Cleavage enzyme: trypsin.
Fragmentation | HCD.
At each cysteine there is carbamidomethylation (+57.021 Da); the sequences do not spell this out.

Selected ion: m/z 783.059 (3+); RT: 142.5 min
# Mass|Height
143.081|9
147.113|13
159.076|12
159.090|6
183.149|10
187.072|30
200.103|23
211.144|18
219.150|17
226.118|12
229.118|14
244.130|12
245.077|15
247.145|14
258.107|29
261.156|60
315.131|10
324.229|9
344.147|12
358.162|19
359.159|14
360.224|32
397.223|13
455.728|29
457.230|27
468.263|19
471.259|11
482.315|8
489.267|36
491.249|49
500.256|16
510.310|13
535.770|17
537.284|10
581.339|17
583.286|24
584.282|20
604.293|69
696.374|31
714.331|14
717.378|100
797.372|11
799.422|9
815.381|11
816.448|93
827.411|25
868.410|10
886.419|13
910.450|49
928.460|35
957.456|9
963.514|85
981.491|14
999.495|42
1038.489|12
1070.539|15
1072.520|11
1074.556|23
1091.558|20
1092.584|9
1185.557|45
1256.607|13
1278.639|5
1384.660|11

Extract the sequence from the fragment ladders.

The precursor appears at m/z 783.059 with charge 3+; its neutral mass is 2346.155 Da.

y-ion ladder, read starting at the C-terminus, from H2O plus a proton (19.018):
y1 147.113: +128.095 = K
y2 261.156: +114.043 = N
y3 360.224: +99.068 = V
y4 489.267: +129.043 = E
y5 604.293: +115.026 = D
y6 717.378: +113.085 = L/I
y7 816.448: +99.070 = V
y8 963.514: +147.066 = F
Step from the final y ion to the whole peptide (MH+): 1383.65 = an open gap

b series, N-terminal residue first, counted from a proton (1.007):
b2 211.144: +210.137 = tentatively L/I + P, order unknown
b3 324.229: +113.085 = L/I
b4 510.310: +186.081 = W
b5 581.339: +71.029 = A
b6 696.374: +115.035 = D
b7 827.411: +131.037 = M
b8 928.460: +101.049 = T
b9 999.495: +71.035 = A
b10 1070.539: +71.044 = A
b11 1185.557: +115.018 = D
b12 1256.607: +71.050 = A
b13 1384.660: +128.053 = Q

The steps fix (210.137 Da)LWADMTAADAQFVLDEVNK, where a mass stands for residues that they leave open. Any L could be I.

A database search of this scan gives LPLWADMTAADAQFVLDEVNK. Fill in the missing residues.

210.137 Da is LP, whose residues add up to 210.137.
Total: 2346.157 Da calculated, 2346.155 Da from the precursor.

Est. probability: 0.90
Alternatives: PLLWADMTAADAQFVLDEVNK (confidence 0.10)
Labelled peaks (best match): 147.11 [y(1)] | 261.16 [y(2)] | 360.22 [y(3)] | 489.27 [y(4)] | 604.29 [y(5)] | 717.38 [y(6)] | 816.45 [y(7)] | 963.51 [y(8)] | 211.14 [b(2)] | 324.23 [b(3)] | 510.31 [b(4)] | 581.34 [b(5)] | 696.37 [b(6)] | 827.41 [b(7)] | 928.46 [b(8)] | 999.50 [b(9)] | 1070.54 [b(10)] | 1185.56 [b(11)] | 1256.61 [b(12)] | 1384.66 [b(13)] | 244.13 [y(2)-NH3] | 471.26 [y(4)-H2O] | 799.42 [y(7)-NH3] | 1074.56 [y(9)-NH3] | 537.28 [y(9)-H2O(2+)] | 910.45 [b(8)-H2O] | 981.49 [b(9)-H2O] | 183.15 [a(2)] | 482.32 [a(4)] | 143.08 [AA internal] | 159.08 [AD-CO internal] | 187.07 [AD internal] | 200.10 [AQ internal] | 219.15 [FV-CO internal] | 229.12 [LD internal] | 245.08 [DE internal] | 247.15 [FV internal] | 258.11 [AAD internal] | 315.13 [DAQ internal] | 344.15 [DEV internal] | 358.16 [LDE internal] | 359.16 [TAAD internal] | 397.22 [PLW internal] | 457.23 [VLDE internal] | 468.26 [PLWA internal] | 583.29 [PLWAD internal] | 714.33 [PLWADM internal] | 159.09 [imm W]